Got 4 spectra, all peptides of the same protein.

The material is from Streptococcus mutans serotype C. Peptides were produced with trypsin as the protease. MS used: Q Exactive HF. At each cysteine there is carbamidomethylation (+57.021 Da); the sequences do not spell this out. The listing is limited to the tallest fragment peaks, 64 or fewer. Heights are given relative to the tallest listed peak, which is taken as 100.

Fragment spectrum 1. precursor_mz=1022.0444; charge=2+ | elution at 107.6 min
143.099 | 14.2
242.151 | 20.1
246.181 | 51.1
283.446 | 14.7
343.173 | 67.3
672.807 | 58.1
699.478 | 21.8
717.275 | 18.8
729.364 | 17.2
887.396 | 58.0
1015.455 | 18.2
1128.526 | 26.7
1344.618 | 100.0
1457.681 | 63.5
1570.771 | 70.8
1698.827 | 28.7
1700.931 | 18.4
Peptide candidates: {"RADFPNADQLTDLLQVVK": "firm, 99%"}
Fragment matches:
* 1344.62 = b12
* 1570.77 = b14
* 343.17 = b3
* 1457.68 = b13
* 672.81 = b12(2+)
* 887.40 = b8
* 246.18 = y2
* 1698.83 = b15
* 1128.53 = b10
* 699.48 = y6
* 242.15 = internal QL
* 1700.93 = y15
* 1015.46 = b9
* 729.36 = b13(2+)

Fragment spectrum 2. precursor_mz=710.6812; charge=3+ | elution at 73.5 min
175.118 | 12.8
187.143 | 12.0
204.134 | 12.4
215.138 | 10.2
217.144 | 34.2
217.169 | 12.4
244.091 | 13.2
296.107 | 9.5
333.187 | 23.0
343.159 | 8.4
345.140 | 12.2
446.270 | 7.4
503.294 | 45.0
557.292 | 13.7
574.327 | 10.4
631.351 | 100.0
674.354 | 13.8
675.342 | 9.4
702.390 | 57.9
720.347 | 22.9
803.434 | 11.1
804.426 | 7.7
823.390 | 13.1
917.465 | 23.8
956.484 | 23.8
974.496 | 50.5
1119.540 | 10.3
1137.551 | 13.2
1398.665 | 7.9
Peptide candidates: {"LTDQVYLCYGGGTAGAGIASR": "firm, 99%"}
Fragment matches:
* 631.35 = y7
* 702.39 = y8
* 974.50 = y12
* 503.29 = y5
* 917.47 = y11
* 956.48 = y12-H2O
* 333.19 = y3
* 720.35 = b6
* 557.29 = b5
* 244.09 = internal DQ
* 1137.55 = y13
* 175.12 = y1
* 345.14 = internal TDQ
* 187.14 = a2
* 803.43 = y9
* 574.33 = y6
* 1119.54 = y13-H2O
* 215.14 = b2
* 343.16 = internal DQV
* 446.27 = y4

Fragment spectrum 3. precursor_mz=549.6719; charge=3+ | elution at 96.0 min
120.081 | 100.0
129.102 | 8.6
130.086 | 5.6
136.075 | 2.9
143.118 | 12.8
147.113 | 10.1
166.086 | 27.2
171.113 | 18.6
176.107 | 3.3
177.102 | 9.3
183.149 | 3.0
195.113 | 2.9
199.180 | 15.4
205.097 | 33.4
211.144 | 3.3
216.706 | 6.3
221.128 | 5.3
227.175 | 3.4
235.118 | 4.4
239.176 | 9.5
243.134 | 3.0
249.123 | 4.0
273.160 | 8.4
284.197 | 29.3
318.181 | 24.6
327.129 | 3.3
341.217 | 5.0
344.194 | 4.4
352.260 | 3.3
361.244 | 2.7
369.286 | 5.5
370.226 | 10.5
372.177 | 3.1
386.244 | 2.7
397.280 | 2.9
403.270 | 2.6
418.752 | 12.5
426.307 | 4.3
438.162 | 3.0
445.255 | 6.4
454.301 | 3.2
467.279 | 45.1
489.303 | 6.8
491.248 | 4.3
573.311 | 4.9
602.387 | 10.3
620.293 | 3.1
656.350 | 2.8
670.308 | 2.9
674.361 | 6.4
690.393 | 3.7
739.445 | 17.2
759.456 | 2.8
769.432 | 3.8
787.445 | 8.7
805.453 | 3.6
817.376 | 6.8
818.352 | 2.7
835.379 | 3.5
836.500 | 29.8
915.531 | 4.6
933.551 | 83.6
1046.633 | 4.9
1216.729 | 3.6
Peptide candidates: {"FGLIGLLPPHIQTLK": "firm, 99%"}
Fragment matches:
* 120.08 = F immonium
* 933.55 = y8
* 467.28 = y8(2+)
* 205.10 = b2
* 836.50 = y7
* 284.20 = internal GLI
* 318.18 = b3
* 171.11 = internal GL
* 739.45 = y6
* 199.18 = internal LI-CO
* 143.12 = internal GL-CO
* 418.75 = y7(2+)
* 370.23 = y6(2+)
* 602.39 = y5
* 147.11 = y1
* 177.10 = a2
* 129.10 = y1-H2O
* 489.30 = y4
* 674.36 = internal PPHIQT
* 445.26 = internal LPPH
* 130.09 = y1-NH3
* 341.22 = internal GLIG
* 1046.63 = y9
* 573.31 = internal PPHIQ
* 915.53 = y8-H2O
* 235.12 = internal PH
* 690.39 = internal PHIQTL
* 1216.73 = y11
* 227.18 = internal LI
* 211.14 = internal LP
* 183.15 = internal LP-CO
* 397.28 = internal LIGL
* 195.11 = internal PP
* 361.24 = y3

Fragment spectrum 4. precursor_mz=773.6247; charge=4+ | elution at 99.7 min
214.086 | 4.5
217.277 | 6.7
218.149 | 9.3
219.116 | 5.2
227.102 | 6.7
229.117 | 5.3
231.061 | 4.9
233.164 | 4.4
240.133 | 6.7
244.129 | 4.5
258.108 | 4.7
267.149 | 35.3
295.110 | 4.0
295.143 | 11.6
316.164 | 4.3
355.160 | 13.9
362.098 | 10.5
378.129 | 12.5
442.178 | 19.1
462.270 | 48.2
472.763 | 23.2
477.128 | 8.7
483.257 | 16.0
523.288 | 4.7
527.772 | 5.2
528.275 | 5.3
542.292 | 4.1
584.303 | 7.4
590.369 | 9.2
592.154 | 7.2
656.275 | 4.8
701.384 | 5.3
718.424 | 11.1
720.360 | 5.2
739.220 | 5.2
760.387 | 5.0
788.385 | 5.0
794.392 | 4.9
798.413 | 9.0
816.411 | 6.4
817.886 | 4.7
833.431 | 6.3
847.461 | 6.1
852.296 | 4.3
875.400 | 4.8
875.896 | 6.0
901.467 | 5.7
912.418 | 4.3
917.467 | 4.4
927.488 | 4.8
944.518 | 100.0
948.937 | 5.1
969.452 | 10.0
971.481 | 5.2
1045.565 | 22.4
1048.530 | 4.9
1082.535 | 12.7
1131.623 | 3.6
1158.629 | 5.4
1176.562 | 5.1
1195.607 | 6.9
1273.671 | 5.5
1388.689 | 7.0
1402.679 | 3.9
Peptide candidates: {"FFM(ox)VDKQGLLFDDMDDLTPEQKPFAK": "firm, 99%"}
Fragment matches:
* 944.52 = y8
* 462.27 = y4
* 267.15 = a2
* 472.76 = y8(2+)
* 1045.57 = y9
* 442.18 = b3
* 483.26 = internal PEQK
* 355.16 = internal PEQ
* 1082.54 = b9
* 378.13 = internal FDD
* 295.14 = b2
* 718.42 = y6
* 362.10 = internal DDM
* 969.45 = b8
* 218.15 = y2
* 590.37 = y5
* 477.13 = internal DDMD
* 1388.69 = y12
* 1195.61 = b10
* 227.10 = internal PE
* 847.46 = y7
* 875.90 = y15(2+)+i
* 1273.67 = y11
* 1158.63 = y10
* 229.12 = internal DL
* 720.36 = b12-H2O(2+)
* 948.94 = y16(2+)
* 760.39 = y13(2+)
* 231.06 = internal DD
* 656.28 = b5
* 875.40 = y15(2+)
* 927.49 = y8-NH3
* 817.89 = y14(2+)
* 523.29 = y9(2+)
* 258.11 = internal EQ
* 244.13 = internal DK
* 316.16 = internal PFA
* 912.42 = b7
* 295.11 = internal FM(ox)
* 1131.62 = b10-CH4SO

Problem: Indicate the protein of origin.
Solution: Malolactic enzyme (IGS65_008360, A0AAX1K1Q5).

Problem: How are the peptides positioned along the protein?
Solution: FGLIGLLPPHIQTLK (26-40), LTDQVYLCYGGGTAGAGIASR (281-301), FFMVDKQGLLFDDMDDLTPEQKPFAK (320-345), RADFPNADQLTDLLQVVK (347-364).

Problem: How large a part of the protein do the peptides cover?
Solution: Coverage 15% (80/540 residues).